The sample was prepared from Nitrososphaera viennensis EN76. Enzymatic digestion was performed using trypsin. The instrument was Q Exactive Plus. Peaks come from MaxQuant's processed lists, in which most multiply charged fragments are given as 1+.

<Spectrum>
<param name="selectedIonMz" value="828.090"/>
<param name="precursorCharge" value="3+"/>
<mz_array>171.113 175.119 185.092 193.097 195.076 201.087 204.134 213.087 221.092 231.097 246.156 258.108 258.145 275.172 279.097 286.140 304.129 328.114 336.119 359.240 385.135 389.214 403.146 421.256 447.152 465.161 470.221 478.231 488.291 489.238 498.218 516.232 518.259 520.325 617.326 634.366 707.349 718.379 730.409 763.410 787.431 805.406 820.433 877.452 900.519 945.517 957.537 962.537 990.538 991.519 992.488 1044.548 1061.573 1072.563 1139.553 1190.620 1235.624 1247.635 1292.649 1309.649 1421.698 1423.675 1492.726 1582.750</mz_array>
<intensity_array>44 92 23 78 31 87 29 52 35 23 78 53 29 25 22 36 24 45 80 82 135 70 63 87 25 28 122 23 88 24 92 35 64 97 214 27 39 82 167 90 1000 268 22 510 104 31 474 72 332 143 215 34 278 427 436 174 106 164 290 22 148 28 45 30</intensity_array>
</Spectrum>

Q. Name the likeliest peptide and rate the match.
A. AVIHVNENLAEGYDGLGLEELAR
ID confidence: firm, 99%

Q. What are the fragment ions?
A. 171.113 is b2+, 175.119 is y1+, 193.097 is internal GY-CO, 201.087 is internal AE, 221.092 is internal GY, 246.156 is y2+, 258.108 is internal AEG, 279.097 is internal YD, 286.140 is internal DGL, 336.119 is internal GYD, 359.240 is y3+, 421.256 is b4+, 465.161 is internal EGYD, 520.325 is b5+, 617.326 is y5+, 634.366 is b6+, 730.409 is y6+, 763.410 is b7+, 787.431 is y7+, 877.452 is b8+, 900.519 is y8+, 957.537 is y9+, 962.537 is a9+, 990.538 is b9+, 1044.548 is b10-NH3+, 1061.573 is b10+, 1072.563 is y10+, 1190.620 is b11+, 1235.624 is y11+, 1247.635 is b12+, 1292.649 is y12+, 1421.698 is y13+, 1492.726 is y14+, 1582.750 is b15+